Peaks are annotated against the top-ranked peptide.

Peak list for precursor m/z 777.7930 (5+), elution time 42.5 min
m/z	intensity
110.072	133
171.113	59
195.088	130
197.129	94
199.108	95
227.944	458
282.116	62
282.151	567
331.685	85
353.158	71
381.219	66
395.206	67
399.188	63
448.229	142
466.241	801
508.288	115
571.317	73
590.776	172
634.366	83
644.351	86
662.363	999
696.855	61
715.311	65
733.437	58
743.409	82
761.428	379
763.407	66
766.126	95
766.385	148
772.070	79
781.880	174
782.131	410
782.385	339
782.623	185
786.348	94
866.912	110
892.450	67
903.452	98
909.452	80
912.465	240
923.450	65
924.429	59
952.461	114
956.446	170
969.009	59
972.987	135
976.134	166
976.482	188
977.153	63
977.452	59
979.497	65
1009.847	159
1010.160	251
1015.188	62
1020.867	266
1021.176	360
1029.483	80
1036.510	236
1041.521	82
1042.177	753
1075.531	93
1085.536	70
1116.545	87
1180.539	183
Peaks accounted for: 715.31 y5 | 786.35 y6 | 956.45 y8 | 1180.54 y10 | 590.78 y10^2 | 696.86 y12^2 | 909.45 y24^3 | 952.46 y25^3 | 976.13 y26^3 | 1042.18 y28^3 | 195.09 b2 | 353.16 b4 | 466.24 b5 | 282.15 b6^2 | 662.36 b7 | 331.69 b7^2 | 761.43 b8 | 381.22 b8^2 | 892.45 y8-64 | 448.23 b5-18 | 644.35 b7-18 | 766.39 b15-18^2 | 1116.55 b22-18^2 | 634.37 a7 | 733.44 a8 | 171.11 int. GL | 197.13 int. PV | 199.11 int. PT | 395.21 int. HSGL | 399.19 int. PTAE | 110.07 imm(H)
Suggested sequence: HGGTIPVVPTAEFQDRISGASEKDIVHSGLAYTM[Oxidation]ER (90%)
PTMs: oxidation on M34 | Monoisotopic mass: 3883.9163 Da | Error: +3.2 ppm | Bonds covered: 14 of 35 | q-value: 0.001 | From protein: Glutamate dehydrogenase 1, mitochondrial (Glud1, P26443) | Location: 481-516 | Organism: Mus musculus | Precursor neutral mass: 3883.929 Da | Residues the ladder does not order: H1-G2, G3-T4, P9-T10, F13-D24, I25-V26, H27-S28, G29-L30, Y32-R36

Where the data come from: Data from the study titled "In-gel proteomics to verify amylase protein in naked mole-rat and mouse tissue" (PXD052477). Species in the dataset: Mus musculus and Heterocephalus glaber. The sample: extract: in-gel tryptic digest. The protease here was trypsin. Spectra were acquired by HCD fragmentation; the instrument was Orbitrap Exploris 480.